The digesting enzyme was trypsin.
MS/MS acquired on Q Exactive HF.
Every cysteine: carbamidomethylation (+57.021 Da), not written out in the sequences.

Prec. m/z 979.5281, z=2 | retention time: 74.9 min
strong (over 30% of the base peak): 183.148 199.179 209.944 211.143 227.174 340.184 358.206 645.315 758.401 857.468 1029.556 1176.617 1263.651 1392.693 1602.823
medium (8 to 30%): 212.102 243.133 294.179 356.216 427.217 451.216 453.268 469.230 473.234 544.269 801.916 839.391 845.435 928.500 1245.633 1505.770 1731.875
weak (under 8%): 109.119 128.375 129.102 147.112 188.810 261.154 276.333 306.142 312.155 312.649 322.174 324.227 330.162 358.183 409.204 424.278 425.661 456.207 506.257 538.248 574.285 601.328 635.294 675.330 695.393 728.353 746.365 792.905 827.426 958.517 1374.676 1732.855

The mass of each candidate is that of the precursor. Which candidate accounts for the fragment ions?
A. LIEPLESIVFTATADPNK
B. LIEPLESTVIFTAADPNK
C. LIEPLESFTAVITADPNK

C

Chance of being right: 0.99
Fragment annotation: {"129.10": "y1-H2O", "147.11": "y1", "183.15": "int. PL-CO", "199.18": "a2", "211.14": "int. PL", "212.10": "int. PN", "227.17": "b2", "243.13": "int. IE", "261.15": "y2", "312.16": "int. LES-H2O", "322.17": "int. IEP-H2O", "330.16": "int. LES", "340.18": "int. IEP", "356.22": "b3", "358.21": "y3", "427.22": "int. PLES", "453.27": "b4", "456.21": "y4-NH3", "469.23": "int. EPLE", "473.23": "y4", "544.27": "y5", "574.29": "int. PLESF", "645.32": "y6", "675.33": "int. PLESFT", "695.39": "b6", "758.40": "y7", "792.91": "y15-H2O^2", "801.92": "y15^2", "857.47": "y8", "928.50": "y9", "1029.56": "y10", "1176.62": "y11", "1245.63": "y12-H2O", "1263.65": "y12", "1374.68": "y13-H2O", "1392.69": "y13", "1505.77": "y14", "1602.82": "y15", "1731.88": "y16"}